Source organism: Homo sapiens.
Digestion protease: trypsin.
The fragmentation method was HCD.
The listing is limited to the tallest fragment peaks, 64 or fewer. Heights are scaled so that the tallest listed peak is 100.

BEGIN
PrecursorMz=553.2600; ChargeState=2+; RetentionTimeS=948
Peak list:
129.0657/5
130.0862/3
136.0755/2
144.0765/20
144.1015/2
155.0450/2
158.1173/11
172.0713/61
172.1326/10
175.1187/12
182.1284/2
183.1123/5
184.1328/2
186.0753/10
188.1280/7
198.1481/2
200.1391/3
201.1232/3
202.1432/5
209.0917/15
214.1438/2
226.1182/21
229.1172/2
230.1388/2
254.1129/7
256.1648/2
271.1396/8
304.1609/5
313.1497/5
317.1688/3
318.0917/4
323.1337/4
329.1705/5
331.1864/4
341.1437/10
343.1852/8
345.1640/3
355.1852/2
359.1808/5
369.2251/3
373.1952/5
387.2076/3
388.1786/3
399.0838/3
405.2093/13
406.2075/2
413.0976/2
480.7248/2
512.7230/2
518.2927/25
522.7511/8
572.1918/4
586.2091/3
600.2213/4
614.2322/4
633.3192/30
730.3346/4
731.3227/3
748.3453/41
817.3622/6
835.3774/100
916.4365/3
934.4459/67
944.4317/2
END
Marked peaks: y1 = 175.1187; y2 = 304.1609; y3 = 405.2093; y4 = 518.2927; y5 = 633.3192; y6 = 748.3453; y7 = 835.3774; y8 = 934.4459; b1 = 172.0713; b2 = 271.1396; y3-NH3 = 388.1786; y6-H2O = 730.3346; y6-NH3 = 731.3227; y7-H2O = 817.3622; y8-H2O = 916.4365; b2-NH3 = 254.1129; b3-NH3 = 341.1437; a1 = 144.0765; internal DL-CO = 201.1232; internal DL = 229.1172; internal SDD = 318.0917
Sequences that fit:
1. [+43.0058]-QVSDDLTER	almost certain
Calculated monoisotopic mass: 1104.5047 Da
Mass error: +0.6 ppm
Share of listed intensity explained: 68%
Source protein: Prohibitin 1 (PHB1, P35232)
Residues: 149-157
Protein's organism: Homo sapiens
Precursor neutral mass: 1104.505 Da